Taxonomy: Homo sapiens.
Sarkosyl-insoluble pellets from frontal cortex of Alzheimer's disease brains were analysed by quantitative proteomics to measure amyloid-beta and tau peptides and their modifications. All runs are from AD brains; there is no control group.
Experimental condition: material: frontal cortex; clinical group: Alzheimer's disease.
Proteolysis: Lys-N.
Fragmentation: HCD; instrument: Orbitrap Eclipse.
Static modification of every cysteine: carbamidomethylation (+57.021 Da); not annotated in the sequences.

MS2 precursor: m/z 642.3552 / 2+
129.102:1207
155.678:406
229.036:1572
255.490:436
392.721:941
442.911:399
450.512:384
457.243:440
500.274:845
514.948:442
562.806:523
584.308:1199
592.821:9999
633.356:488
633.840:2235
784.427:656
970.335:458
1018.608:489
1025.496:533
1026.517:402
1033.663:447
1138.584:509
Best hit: KLEEQRPERV (high)
Mods: none | Molecular formula: C54H94N18O18 | Calculated monoisotopic mass: 1282.6993 Da | Precursor mass error: -2.7 ppm | Neutral mass: 1282.696 Da
Fragment matches: {"457.243": "y7++", "500.274": "b4", "784.427": "b6", "392.721": "b6++", "1025.496": "y8-NH3", "1138.584": "y9-NH3", "633.356": "p-H2O++", "633.840": "p-NH3++"}